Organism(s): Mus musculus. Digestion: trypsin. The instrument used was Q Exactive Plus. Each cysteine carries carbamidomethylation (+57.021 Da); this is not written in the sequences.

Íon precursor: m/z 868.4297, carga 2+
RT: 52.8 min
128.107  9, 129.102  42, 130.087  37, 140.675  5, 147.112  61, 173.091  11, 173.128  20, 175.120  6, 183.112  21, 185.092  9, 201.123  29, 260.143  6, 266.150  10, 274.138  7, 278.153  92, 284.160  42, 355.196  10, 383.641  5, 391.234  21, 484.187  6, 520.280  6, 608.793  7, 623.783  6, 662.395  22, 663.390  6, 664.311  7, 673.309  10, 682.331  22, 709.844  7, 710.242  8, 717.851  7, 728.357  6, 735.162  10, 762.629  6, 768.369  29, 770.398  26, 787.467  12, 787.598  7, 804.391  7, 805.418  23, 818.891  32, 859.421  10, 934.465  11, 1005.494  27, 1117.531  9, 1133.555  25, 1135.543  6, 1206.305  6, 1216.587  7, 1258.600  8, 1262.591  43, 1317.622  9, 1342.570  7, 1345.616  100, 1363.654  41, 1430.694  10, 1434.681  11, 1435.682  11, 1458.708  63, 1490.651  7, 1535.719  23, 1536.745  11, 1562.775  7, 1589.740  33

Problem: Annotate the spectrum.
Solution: 147.112 is y(1) +K, 278.153 is y(2) +M, 391.234 is y(3) +I, 520.280 is y(4) +E, 805.418 is y(6) +RE, 934.465 is y(7) +E, 1005.494 is y(8) +A, 1133.555 is y(9) +Q, 1262.591 is y(10) +E, 1363.654 is y(11) +T, 682.331 is y(11)^2, 1434.681 is y(12) +A, 717.851 is y(12)^2, 1535.719 is y(13) +T, 768.369 is y(13)^2, 818.891 is y(14)^2 +T, 201.123 is b(2) +VT, 1216.587 is b(11), 608.793 is b(11)^2, 1345.616 is b(12) +E, 673.309 is b(12)^2, 1458.708 is b(13) +I, 1589.740 is b(14) +M, 129.102 is y(1)-H2O, 130.087 is y(1)-NH3, 260.143 is y(2)-H2O, 183.112 is b(2)-H2O, 284.160 is b(3)-H2O, 355.196 is b(4)-H2O, 664.311 is b(12)-H2O^2, 173.128 is a(2), 1317.622 is a(12), 859.421 is p-H2O^2, 173.091 is internal TA, 274.138 is internal TTA, 1435.682 is y(12)+i

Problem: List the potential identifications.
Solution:
1. VTTATEQAEREEIMK (near certain, 99%)

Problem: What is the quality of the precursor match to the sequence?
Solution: The theoretical value, m/z 868.4302, yields a relative error of -0.6 ppm.

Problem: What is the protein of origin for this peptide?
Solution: Protein numb homolog (Numb, Q9QZS3), residues 197 to 211.